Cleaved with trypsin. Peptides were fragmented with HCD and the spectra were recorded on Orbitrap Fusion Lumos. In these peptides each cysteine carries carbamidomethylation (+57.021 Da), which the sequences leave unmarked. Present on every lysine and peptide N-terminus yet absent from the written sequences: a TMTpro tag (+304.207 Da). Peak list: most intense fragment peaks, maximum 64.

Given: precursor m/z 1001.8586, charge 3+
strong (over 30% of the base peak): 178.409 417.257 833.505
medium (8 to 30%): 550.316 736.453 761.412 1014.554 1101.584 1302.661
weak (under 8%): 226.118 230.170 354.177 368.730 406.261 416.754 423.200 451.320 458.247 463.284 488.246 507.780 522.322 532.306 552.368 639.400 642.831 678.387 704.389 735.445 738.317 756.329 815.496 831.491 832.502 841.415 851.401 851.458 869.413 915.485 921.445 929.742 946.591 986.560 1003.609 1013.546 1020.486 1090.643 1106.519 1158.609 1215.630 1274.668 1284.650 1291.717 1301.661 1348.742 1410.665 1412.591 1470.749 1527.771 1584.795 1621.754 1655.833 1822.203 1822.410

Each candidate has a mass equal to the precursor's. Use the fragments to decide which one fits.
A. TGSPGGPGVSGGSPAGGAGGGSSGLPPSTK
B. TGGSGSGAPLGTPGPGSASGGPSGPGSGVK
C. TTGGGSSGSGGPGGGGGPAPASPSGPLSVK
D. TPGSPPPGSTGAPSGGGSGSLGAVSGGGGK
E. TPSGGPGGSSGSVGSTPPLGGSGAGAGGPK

Answer: A
Number of matched b and y ions: 28 for A, 4 for B, 3 for C, 2 for D and 4 for E.

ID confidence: 99%
Annotation: 226.118 (internal PAG), 354.177 (internal PAGGA), 368.730 (y4++), 406.261 (b1), 417.257 (y5++), 451.320 (y1), 463.284 (b2), 522.322 (a3), 532.306 (b3-H2O), 550.316 (b3), 552.368 (y2), 639.400 (y3), 704.389 (b5), 736.453 (y4), 761.412 (b6), 815.496 (y5-H2O), 833.505 (y5), 851.458 (y17++), 915.485 (b8), 946.591 (y6), 986.560 (a9), 1003.609 (y7), 1014.554 (b9), 1090.643 (y8), 1101.584 (b10), 1158.609 (b11), 1215.630 (b12), 1274.668 (a13), 1284.650 (b13-H2O), 1291.717 (y11), 1302.661 (b13), 1348.742 (y12), 1470.749 (b15), 1527.771 (b16), 1584.795 (b17), 1655.833 (b18)